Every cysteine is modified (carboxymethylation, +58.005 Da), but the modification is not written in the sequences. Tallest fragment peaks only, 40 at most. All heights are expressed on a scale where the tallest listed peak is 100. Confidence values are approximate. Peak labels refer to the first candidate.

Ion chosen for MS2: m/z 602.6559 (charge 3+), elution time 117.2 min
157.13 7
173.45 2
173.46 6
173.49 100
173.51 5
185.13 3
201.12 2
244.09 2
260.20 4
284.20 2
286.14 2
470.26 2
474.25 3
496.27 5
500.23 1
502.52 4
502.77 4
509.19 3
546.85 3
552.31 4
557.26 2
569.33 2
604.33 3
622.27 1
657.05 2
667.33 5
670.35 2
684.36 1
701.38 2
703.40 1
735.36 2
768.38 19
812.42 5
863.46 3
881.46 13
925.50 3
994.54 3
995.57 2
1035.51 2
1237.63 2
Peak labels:
  260.20 y2
  552.31 y4
  667.33 y5
  768.38 y6
  881.46 y7
  994.54 y8
  1237.63 y10
  185.13 b2
  284.20 b3
  470.26 b5
  569.33 b6
  684.36 b7
  812.42 b8
  925.50 b9
  863.46 y7-H2O
  157.13 a2
  286.14 int VEG
  509.19 int TDYE
Peptide call: ALVEGVDQLLTDYEIK (confidence 99%)
Modifications: none; Chemical formula: C81H132N18O28; Mass error: +0.0 ppm; Share of listed intensity explained: 35%; Backbone bonds with an ion: 11 of 15; Neutral mass: 1804.946 Da; Residues whose order the peaks leave open: A1-L2, E4-G5, Y13-E14, I15-K16

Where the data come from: The sample originates from Sus scrofa. The sample: material: small intestinal submucosa; treatment: decellularized (commercial). Protein digestion was performed with trypsin. Note that the instrument was Orbitrap Fusion.